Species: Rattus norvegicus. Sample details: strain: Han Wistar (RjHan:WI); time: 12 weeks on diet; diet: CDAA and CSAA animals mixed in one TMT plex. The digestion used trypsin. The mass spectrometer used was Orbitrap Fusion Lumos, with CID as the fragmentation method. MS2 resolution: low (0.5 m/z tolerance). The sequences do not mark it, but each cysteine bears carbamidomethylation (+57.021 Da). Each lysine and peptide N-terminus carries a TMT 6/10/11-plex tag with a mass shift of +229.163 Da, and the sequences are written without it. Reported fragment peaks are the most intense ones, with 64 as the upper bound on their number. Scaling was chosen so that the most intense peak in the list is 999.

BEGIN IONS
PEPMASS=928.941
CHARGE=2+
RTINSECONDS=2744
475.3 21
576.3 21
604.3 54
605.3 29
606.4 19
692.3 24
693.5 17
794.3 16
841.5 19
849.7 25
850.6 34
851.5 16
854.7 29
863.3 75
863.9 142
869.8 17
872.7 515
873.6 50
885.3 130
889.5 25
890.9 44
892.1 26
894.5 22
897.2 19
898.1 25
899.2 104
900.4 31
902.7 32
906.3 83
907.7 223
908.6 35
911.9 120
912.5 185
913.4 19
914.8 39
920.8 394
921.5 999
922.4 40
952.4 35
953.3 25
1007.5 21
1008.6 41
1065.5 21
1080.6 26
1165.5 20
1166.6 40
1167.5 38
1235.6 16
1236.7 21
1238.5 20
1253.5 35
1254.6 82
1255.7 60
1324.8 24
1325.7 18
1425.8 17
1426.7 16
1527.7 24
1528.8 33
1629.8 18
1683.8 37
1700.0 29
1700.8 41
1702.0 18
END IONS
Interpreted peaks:
  475.3 b3
  576.3 a4
  604.3 b4
  692.3 y7
  889.5 b7-NH3
  906.3 b7
  920.8 parent-NH3++
  1007.5 b8
  1165.5 b10
  1166.6 y12
  1236.7 y13-NH3
  1253.5 y13
Top hit: TGSESSQTGTSATSGRN 0.90
Modifications: only the fixed ones | Molecular formula: C68[13C]4H122N23[15N]O33 | Theoretical neutral mass: 1855.8711 Da | Matched intensity: 17% | Bond coverage: 6 of 16 | Organism: Rattus norvegicus | Specificity: one end was not made by the enzyme | Residues the ladder does not order: T1-S3, S6-Q7, G9-T10, S11-N17